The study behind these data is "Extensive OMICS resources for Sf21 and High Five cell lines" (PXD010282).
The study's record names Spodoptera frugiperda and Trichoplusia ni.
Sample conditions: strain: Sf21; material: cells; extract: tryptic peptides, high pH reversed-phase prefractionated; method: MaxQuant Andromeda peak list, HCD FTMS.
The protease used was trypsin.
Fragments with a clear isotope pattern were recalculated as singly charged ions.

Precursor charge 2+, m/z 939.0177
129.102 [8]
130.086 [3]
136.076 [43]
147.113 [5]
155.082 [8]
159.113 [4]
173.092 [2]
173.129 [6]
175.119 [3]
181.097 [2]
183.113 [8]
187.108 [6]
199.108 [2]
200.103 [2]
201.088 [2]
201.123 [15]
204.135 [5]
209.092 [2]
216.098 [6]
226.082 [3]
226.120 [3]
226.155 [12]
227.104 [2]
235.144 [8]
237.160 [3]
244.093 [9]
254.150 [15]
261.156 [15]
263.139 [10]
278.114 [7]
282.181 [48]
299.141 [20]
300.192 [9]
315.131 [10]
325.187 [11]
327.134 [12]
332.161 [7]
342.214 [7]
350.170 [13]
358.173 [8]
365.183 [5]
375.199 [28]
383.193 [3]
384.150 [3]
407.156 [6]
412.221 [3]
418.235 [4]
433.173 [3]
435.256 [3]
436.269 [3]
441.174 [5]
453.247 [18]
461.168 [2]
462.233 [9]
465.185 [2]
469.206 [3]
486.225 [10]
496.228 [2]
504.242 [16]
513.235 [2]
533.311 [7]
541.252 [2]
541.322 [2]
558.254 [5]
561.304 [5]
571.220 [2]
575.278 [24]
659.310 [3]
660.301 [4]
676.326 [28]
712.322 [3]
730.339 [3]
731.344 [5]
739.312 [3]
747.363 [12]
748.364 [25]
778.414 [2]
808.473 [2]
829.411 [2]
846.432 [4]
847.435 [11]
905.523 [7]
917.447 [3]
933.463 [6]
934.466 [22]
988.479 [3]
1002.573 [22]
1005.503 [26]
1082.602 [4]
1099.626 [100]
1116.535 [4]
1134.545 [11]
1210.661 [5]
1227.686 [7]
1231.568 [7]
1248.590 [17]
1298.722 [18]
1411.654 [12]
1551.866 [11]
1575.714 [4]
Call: EPVPGVAQPPPPVAPTPAR
Match confidence: 90%
Other candidates: EPVGPVAQPPPPVAPTPAR 5%
The order of two neighbouring residues is in doubt.
Elemental formula: C86H137N23O24; Calculated mass: 1876.0207 Da; Error: +0.1 ppm; Explained intensity: 26%; Bond coverage: 9 of 18; Observed mass: 1876.021 Da
Labelled peaks, assuming the first:
ion	m/z
y1	175.119
a2	199.108
b2-H2O	209.092
b2	227.104
int(VPG)	254.150
int(PGVA)	325.187
int(PGVAQ)	453.247
b5-H2O	462.233
b6-H2O	561.304
b8	778.414
y8	808.473
y9	905.523
y10	1002.573
y11-NH3	1082.602
y11	1099.626
y12-NH3	1210.661
y12	1227.686
y13	1298.722
y16	1551.866